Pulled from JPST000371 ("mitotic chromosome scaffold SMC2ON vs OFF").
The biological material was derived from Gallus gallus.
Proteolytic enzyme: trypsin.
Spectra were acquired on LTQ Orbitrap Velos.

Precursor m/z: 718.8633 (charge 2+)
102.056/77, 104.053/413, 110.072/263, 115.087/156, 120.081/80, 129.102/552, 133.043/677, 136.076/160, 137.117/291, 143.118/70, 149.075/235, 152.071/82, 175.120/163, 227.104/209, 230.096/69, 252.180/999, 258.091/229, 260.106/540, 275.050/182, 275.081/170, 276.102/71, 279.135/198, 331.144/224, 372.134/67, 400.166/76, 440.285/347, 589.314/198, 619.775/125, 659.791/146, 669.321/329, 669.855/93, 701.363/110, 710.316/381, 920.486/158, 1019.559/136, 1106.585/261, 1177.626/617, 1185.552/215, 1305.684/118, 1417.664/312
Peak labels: 104.053 M immonium; 133.043 C(cam) immonium; 137.117 y1-H2O; 252.180 y2; 260.106 b2; 331.144 b3; 400.166 b4-H2O; 589.314 y11++; 920.486 y8; 1019.559 y9; 1106.585 y10; 1177.626 y11; 1185.552 b11; 1305.684 y12
Rank 1: MQASVDK[Label:13C(6)15N(2)]GC[Carbamidomethyl]SLPK[Label:13C(6)15N(2)]
Match probability: 99%
Mods: a heavy SILAC label on K7, carbamidomethylation on C9 and a heavy SILAC label on K13 | Molecular formula: C46[13C]12H101N13[15N]4O20S2 | Precursor error: -1.0 ppm | Cleavages seen: 6 of 12 | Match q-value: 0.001 | Source protein: Nucleophosmin (NPM1, P16039) | Location: 251-263 | Protein's organism: Gallus gallus | Order not fixed by the main ion series: D6-L11, P12-K13